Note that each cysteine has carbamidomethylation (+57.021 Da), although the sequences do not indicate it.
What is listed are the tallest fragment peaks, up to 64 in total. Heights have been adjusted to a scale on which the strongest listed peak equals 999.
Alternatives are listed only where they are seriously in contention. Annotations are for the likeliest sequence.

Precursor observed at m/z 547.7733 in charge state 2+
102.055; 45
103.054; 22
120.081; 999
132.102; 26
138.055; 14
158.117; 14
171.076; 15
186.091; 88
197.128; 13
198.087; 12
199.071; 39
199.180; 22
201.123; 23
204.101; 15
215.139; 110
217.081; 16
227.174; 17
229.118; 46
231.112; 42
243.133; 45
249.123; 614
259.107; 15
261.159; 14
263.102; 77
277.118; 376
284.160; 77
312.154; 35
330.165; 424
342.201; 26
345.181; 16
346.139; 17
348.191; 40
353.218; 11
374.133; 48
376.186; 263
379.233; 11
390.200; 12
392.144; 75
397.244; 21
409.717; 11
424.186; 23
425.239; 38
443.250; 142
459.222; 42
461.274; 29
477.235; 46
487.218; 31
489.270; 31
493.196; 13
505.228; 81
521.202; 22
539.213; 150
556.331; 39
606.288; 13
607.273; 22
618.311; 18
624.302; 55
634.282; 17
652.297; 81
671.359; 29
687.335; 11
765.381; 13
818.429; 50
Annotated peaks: 132.10 y1; 215.14 y2; 330.17 y3; 443.25 y4; 556.33 y5; 671.36 y6; 818.43 y7; 277.12 b2; 424.19 b3; 539.21 b4; 652.30 b5; 765.38 b6; 197.13 y2-H2O; 312.15 y3-H2O; 425.24 y4-H2O; 259.11 b2-H2O; 521.20 b4-H2O; 634.28 b5-H2O; 249.12 a2; 624.30 a5; 171.08 int. DT(-18.01)-CO; 199.07 int. DT(-18.01); 199.18 int. II-CO; 201.12 int. DI-CO; 227.17 int. II; 229.12 int. DI; 263.10 int. FD; 342.20 int. DII; 374.13 int. EFD-H2O; 376.19 int. FDI; 392.14 int. EFD; 489.27 int. FDII; 505.23 int. EFDI; 102.06 Imm-E; 120.08 Imm-F
Proposed peptide: FEFDIIDT(-18.01)L
Confidence: 0.85
Modified residues: dehydration on T8; Intensity explained: 85%; Bonds covered: 7 of 8; Protein match: Ribulose bisphosphate carboxylase large chain (rbcL, P06292); Neutral mass: 1093.532 Da

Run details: Derived from Marchantia polymorpha. Sample conditions: run type: fraction series; material: thallus with rhizoids; pooled conditions: Tak-1, Tak-2, Mpfer-1, Mpmri-1; extract: strong cation exchange fractionation; fraction: SCX fraction 5. enzyme=trypsin. The peptide ions were fragmented by HCD; the mass spectrometer was Q Exactive Plus.